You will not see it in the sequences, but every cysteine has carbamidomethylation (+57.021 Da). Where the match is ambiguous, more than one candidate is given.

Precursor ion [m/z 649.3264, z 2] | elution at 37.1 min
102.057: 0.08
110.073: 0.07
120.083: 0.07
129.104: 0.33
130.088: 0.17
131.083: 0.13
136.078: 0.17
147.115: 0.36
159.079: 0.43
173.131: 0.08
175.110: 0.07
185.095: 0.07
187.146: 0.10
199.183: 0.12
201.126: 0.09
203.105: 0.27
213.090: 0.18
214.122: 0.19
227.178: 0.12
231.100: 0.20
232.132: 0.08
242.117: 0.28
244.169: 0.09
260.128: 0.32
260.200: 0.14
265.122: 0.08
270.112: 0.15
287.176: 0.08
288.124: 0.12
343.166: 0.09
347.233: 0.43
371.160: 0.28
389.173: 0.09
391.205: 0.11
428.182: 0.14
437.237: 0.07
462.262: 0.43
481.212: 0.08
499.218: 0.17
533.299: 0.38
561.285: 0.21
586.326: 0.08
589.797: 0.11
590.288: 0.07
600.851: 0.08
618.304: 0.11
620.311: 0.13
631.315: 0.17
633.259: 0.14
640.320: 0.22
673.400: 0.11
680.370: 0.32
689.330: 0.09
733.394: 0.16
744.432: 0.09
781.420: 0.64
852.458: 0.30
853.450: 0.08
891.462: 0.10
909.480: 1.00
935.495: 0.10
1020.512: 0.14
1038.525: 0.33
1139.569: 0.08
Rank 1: TGTEGASFAESIK (confident)
Molecular formula: C55H88N14O22 | Cleavages seen: 8 of 12 | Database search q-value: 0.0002 | Precursor neutral mass: 1296.638 Da
Explained peaks: 909.480 is y9 | 781.420 is y7 | 159.079 is b2 | 347.233 is y3 | 147.115 is y1 | 129.104 is y1-H2O | 1038.525 is y10 | 260.128 is b3 | 852.458 is y8 | 371.160 is b4-H2O | 242.117 is b3-H2O | 203.105 is int. TE-CO | 640.320 is p-H2O²⁺ | 561.285 is y11-H2O²⁺ | 231.100 is int. TE | 213.090 is int. TE-H2O | 130.088 is y1-NH3 | 499.218 is b6-H2O | 270.112 is int. GTE-H2O | 1020.512 is y10-H2O | 260.200 is y2 | 428.182 is b5-H2O | 131.083 is a2 | 288.124 is int. GTE | 589.797 is y12-H2O²⁺ | 891.462 is y9-H2O | 389.173 is b4 | 201.126 is int. SI | 102.057 is imm. E | 1139.569 is y11 | 232.132 is a3 | 173.131 is int. SI-CO | 120.083 is imm. F | 590.288 is y12-NH3²⁺

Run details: Sample details: material: bacterial cells; medium: meat simulation medium; time: exponential growth phase. The proteins were cleaved with trypsin. Instrument used: Q Exactive HF-X. Fragmentation used: HCD.